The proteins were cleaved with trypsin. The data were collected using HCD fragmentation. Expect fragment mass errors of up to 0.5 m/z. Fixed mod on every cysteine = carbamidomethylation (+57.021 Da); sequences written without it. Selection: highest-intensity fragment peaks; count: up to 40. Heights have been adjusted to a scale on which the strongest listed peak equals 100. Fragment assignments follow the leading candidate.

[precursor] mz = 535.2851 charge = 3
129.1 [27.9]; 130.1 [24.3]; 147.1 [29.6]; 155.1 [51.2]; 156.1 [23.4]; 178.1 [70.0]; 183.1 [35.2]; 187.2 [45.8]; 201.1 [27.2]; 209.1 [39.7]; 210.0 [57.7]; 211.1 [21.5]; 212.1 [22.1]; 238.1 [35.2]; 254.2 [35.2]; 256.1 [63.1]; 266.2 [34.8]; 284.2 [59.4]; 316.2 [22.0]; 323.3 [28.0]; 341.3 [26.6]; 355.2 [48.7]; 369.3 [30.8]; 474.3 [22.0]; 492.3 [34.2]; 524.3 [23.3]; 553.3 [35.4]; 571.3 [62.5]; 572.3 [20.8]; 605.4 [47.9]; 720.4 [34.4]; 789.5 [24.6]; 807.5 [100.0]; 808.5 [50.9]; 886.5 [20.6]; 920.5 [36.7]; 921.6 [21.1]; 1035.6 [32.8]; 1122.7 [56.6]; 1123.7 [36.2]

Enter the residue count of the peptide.
The peptide has 15 residues.

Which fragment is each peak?
147.1  y1 +K
284.2  y2 +H
355.2  y3 +A
492.3  y4 +H
605.4  y5 +L
720.4  y6 +D
807.5  y7 +S
920.5  y8 +L
1035.6  y9 +D
1122.7  y10 +S
369.3  b4
129.1  y1-H2O
266.2  y2-H2O
474.3  y4-H2O
789.5  y7-H2O
183.1  a2
341.3  a4
808.5  y7 iso1
921.6  y8 iso1
1123.7  y10 iso1

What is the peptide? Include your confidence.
{"LPGTLSDLSDLHAHK": "confident, 99%"}